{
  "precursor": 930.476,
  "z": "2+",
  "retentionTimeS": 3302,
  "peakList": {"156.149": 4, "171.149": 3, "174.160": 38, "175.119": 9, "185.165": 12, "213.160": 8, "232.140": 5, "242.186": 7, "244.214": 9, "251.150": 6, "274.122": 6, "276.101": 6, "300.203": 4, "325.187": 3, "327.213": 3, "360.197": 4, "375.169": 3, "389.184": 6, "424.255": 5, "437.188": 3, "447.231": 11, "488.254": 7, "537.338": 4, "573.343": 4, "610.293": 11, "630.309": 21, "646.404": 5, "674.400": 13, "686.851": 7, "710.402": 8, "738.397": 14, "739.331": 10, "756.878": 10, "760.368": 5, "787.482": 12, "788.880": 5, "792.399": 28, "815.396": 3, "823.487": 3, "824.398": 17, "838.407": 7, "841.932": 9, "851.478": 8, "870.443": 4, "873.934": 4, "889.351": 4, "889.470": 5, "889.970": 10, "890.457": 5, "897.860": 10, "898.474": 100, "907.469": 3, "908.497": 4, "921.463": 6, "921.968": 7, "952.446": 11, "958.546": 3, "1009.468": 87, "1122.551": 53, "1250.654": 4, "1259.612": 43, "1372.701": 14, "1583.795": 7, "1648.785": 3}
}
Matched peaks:
- y1, 175.12
- y2, 232.14
- y3, 360.20
- y4, 447.23
- y5, 610.29
- y6, 739.33
- y7, 838.41
- y8, 952.45
- y9, 1009.47
- y10, 1122.55
- y11, 1259.61
- y11++, 630.31
- y12, 1372.70
- y12++, 686.85
- y13++, 760.37
- y14++, 788.88
- y15++, 824.40
- y16++, 873.93
- b2, 213.16
- b5, 488.25
- b7, 738.40
- b8, 851.48
- b9, 908.50
- b12, 1250.65
- y14-CH4SO++, 756.88
- y15-CH4SO, 1583.80
- y15-CH4SO++, 792.40
- y15-H2O++, 815.40
- y16-CH4SO++, 841.93
- b5-CH4SO, 424.26
- b6-CH4SO, 537.34
- b7-CH4SO, 674.40
- b8-CH4SO, 787.48
- b10-CH4SO, 958.55
- a2, 185.17
- a7, 710.40
- a8, 823.49
- prec-CH4SO++, 898.47
- prec-H2O++, 921.46
- prec-NH3++, 921.97
- internal LH, 251.15
- internal AGM[+15.9949], 276.10
- internal VAGM[+15.9949], 375.17
- internal AGM[+15.9949]L, 389.18
Call: IVAGM[+15.9949]LHLGNVEYSQGR
How sure: secure, 99%
Molecular formula: C80H130N24O25S
Calculated mass: 1858.9360 Da
Intensity explained: 82%
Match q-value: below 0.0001
Protein match: Myosin heavy chain (EHI_110180, C4LU72)
Protein positions: 369-385
Taxon: Entamoeba histolytica
Precursor neutral mass: 1858.937 Da

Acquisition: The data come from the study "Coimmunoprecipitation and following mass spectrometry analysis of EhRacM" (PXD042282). The biological source of the sample is Entamoeba histolytica HM-1:IMSS. enzyme=trypsin. Data were collected on Orbitrap Fusion Lumos.